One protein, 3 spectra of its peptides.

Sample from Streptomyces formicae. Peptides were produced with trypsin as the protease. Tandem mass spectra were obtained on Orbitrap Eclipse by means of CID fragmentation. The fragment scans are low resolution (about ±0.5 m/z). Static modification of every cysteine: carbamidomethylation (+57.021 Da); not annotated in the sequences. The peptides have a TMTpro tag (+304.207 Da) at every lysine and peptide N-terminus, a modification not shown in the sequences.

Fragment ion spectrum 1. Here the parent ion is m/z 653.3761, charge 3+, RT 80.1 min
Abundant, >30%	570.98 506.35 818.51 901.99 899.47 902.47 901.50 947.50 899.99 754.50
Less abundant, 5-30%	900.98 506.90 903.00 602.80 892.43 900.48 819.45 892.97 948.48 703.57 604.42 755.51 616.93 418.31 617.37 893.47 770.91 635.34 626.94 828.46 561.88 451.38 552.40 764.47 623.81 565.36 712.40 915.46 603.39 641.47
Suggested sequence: LWVDETRPLLQGAR (prob. 99%)
Explained peaks: [(418.31, "b(1)"), (506.35, "y(9)^2"), (561.88, "y(10)-H2O^2"), (570.98, "y(10)^2"), (602.80, "b(7)^2"), (604.42, "b(2)"), (703.57, "b(3)"), (754.50, "y(7)"), (755.51, "y(7) 13C"), (764.47, "b(10)^2"), (770.91, "y(13)^2"), (818.51, "b(4)"), (819.45, "b(4) 13C"), (828.46, "b(11)^2"), (892.43, "b(13)^2"), (947.50, "b(5)"), (948.48, "b(5) 13C")]

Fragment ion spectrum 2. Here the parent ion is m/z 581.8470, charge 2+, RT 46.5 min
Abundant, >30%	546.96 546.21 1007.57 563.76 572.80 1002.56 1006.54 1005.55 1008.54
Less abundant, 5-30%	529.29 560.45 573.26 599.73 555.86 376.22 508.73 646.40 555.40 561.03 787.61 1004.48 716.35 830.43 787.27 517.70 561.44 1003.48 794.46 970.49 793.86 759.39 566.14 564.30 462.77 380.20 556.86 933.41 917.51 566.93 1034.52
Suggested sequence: AAGAALASAR (prob. 99%)
Explained peaks: [(376.22, "b(1)"), (572.80, "precursor-H2O^2"), (646.40, "b(5)"), (716.35, "y(8)"), (759.39, "b(6)"), (787.61, "y(9)"), (830.43, "b(7)"), (917.51, "b(8)"), (970.49, "b(9)-H2O")]

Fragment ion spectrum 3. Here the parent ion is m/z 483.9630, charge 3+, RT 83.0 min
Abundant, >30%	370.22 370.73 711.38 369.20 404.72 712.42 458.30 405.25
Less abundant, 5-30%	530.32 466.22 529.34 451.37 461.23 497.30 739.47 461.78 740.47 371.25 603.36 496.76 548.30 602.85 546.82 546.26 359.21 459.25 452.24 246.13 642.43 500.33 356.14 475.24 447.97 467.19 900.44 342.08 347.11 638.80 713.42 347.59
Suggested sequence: VGSYPLAVLAR (prob. 99%)
Explained peaks: [(246.13, "y(2)"), (342.08, "y(3)-NH3"), (359.21, "y(3)"), (370.22, "y(7)^2"), (404.72, "b(5)^2"), (458.30, "y(4)"), (461.23, "b(2) or b(6)^2"), (496.76, "b(7)^2"), (529.34, "y(5)"), (530.32, "b(3)-H2O"), (546.82, "b(8)^2"), (548.30, "b(3)"), (603.36, "b(9)^2"), (638.80, "b(10)^2"), (642.43, "y(6)"), (711.38, "b(4)"), (712.42, "b(4) 13C"), (739.47, "y(7)")]

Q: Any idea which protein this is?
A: Methylthioribose-1-phosphate isomerase (mtnA, A0A291Q9K0).

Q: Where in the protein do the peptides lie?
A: AAGAALASAR (134-143), LWVDETRPLLQGAR (208-221), VGSYPLAVLAR (271-281).

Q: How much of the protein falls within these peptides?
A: Coverage = 35/388 residues = 9%.